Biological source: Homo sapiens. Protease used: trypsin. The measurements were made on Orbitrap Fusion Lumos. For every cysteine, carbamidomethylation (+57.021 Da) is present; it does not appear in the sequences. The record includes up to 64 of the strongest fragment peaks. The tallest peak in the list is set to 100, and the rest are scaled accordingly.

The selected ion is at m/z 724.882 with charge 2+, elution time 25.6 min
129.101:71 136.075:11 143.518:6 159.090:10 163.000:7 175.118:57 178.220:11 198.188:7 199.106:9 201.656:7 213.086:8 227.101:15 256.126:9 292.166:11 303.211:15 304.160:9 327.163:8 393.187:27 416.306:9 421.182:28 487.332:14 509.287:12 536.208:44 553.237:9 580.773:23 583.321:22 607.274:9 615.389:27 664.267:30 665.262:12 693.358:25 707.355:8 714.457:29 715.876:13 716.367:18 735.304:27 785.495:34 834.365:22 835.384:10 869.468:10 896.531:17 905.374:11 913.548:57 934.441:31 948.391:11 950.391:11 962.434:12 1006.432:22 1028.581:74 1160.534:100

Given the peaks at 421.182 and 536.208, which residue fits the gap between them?
Peak-to-peak difference 115.026; matches aspartate (D), residue mass 115.027.

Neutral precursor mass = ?
The expression (m/z − 1.00728) × 2 evaluates to 1447.749 Da.

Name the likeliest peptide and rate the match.
[Gln->pyro-Glu]-QATHDQAVQALKR (confident)

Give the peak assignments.
175.12 y1, 256.13 a3, 303.21 y2, 393.19 a4, 421.18 b4, 487.33 y4, 536.21 b5, 583.32 y10^2+, 615.39 y5, 664.27 b6, 714.46 y6, 715.88 p-H2O^2+, 716.37 p-NH3^2+, 735.30 b7, 785.50 y7, 834.37 b8, 896.53 y8-NH3, 913.55 y8, 962.43 b9, 1028.58 y9